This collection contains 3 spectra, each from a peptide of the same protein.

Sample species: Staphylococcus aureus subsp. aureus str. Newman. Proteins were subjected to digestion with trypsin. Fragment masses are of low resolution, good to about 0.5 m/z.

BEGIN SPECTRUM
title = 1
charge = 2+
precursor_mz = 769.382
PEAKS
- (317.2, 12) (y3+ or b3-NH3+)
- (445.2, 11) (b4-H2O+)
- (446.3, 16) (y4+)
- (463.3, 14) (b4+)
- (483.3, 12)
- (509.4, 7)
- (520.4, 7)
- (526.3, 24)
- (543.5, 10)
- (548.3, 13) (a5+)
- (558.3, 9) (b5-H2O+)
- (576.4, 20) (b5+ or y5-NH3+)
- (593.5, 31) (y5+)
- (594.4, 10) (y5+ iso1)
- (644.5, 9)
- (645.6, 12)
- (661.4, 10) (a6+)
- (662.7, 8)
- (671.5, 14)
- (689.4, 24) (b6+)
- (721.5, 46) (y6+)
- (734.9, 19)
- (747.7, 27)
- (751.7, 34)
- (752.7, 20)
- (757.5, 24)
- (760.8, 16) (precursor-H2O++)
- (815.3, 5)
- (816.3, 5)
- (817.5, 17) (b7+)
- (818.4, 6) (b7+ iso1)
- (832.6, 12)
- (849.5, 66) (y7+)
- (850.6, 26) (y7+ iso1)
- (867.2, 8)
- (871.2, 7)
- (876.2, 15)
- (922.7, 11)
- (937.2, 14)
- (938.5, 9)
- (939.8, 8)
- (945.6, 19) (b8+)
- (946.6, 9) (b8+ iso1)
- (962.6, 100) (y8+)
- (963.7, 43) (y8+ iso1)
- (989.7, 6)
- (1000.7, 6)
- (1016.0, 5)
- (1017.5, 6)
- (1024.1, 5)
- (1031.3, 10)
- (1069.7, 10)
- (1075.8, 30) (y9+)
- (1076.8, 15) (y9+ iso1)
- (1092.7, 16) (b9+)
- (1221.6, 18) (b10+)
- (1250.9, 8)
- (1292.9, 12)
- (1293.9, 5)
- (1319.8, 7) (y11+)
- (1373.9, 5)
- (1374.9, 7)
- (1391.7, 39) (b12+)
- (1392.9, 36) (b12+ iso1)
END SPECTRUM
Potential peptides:
1. MSDEILQQFEAVK 0.99

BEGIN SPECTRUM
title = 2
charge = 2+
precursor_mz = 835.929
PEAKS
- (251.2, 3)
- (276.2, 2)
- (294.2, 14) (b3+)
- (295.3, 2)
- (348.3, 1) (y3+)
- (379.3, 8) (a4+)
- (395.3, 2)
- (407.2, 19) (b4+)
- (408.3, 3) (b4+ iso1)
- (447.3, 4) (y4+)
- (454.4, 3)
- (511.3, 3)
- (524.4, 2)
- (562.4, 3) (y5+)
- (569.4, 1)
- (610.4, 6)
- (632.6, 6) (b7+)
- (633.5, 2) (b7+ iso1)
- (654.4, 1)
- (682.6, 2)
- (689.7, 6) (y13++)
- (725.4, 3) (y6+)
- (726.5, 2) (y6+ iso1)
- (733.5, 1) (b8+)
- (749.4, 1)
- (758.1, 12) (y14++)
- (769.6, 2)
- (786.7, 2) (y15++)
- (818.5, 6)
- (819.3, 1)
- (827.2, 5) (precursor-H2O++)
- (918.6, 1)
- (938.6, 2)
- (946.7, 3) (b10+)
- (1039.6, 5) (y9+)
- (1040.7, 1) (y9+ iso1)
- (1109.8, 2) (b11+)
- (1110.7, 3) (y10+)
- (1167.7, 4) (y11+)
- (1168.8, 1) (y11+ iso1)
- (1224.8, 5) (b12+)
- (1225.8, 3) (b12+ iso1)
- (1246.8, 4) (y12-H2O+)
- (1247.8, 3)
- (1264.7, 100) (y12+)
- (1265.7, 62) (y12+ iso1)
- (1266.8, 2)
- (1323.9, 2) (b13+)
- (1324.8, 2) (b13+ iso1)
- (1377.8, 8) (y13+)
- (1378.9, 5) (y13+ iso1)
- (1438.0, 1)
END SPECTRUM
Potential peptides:
1. VGHLPGATNVYDVNSK 0.99

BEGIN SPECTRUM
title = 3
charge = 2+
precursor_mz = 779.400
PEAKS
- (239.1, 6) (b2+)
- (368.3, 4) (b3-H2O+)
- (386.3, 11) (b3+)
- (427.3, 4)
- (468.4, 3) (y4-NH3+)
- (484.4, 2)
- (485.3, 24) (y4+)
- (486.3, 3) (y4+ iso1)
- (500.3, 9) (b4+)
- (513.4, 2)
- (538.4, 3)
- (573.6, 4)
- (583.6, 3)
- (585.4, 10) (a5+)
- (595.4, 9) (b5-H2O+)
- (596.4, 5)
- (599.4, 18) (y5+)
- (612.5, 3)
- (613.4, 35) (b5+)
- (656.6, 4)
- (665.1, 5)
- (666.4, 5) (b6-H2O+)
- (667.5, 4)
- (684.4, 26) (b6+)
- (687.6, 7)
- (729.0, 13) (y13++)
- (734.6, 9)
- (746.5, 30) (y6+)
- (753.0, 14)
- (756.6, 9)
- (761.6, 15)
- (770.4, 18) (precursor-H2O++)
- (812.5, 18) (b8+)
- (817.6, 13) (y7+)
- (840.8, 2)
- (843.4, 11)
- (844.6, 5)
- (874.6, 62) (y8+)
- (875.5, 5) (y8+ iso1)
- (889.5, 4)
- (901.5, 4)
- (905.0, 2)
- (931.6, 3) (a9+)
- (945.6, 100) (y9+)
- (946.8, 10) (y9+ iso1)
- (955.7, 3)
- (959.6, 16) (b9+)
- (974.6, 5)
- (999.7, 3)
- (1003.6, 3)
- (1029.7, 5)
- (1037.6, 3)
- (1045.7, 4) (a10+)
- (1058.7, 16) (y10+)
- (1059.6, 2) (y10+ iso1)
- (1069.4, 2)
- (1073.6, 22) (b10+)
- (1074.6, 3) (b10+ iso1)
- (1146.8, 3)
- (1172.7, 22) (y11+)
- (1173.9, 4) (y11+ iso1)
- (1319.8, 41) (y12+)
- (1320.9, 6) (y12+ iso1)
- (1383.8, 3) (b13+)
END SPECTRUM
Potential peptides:
1. THFNIAGAFNPNVR 0.99

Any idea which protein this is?
5-methyltetrahydrofolate-homocysteine methyltransferase (metH, A0A0H3KAS5).

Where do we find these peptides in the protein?
VGHLPGATNVYDVNSK (421-436), THFNIAGAFNPNVR (460-473), MSDEILQQFEAVK (543-555).

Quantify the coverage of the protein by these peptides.
That is 43 of 613 residues, so 7%.